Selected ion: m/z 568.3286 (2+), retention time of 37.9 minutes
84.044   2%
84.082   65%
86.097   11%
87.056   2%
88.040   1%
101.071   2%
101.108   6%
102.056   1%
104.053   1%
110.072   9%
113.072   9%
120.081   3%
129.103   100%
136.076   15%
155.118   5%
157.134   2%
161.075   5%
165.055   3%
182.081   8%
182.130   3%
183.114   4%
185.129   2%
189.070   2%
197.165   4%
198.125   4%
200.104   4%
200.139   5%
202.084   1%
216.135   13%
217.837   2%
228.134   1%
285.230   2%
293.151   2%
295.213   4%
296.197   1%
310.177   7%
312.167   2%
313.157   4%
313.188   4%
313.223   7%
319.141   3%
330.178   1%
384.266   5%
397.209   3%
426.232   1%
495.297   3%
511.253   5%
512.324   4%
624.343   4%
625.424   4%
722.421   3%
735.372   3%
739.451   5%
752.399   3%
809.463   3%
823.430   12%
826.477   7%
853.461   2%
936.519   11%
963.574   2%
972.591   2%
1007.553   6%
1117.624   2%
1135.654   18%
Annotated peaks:
84.044	imm Q-NH3
84.082	imm K-NH3
86.097	imm L/I
87.056	imm N
101.071	imm Q
101.108	a1
136.076	imm Y
182.081	y1
182.130	b2-H2O
183.114	b2-NH3
200.139	b2
285.230	a3
293.151	y2-NH3
295.213	b3-H2O
296.197	b3-NH3
310.177	y2
312.167	internal NSK-H2O
313.188	internal IAQ
313.223	b3
330.178	internal NSK
384.266	b4
397.209	y3
495.297	b5-NH3
511.253	y4
512.324	b5
624.343	y5
722.421	b7-NH3
735.372	y6-NH3
739.451	b7
752.399	y6
809.463	b8-NH3
823.430	y7
826.477	b8
936.519	y8
1007.553	y9
1135.654	prec
Leading candidate: KAIAQLNSKY (prob. 99%)
Formula: C51H86N14O15
Monoisotopic mass: 1134.6397 Da
Backbone bonds with an ion: 9 of 9
Source protein: Neprilysin (MME, P08473)
Location: 186-195
Order not fixed by the main ion series: none

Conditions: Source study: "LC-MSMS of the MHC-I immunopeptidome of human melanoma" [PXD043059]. Organism of origin: Homo sapiens. The sample: extract: MHC class I immunoprecipitated peptides. Digestion protocol: none (no protease). Spectra from orbitrap.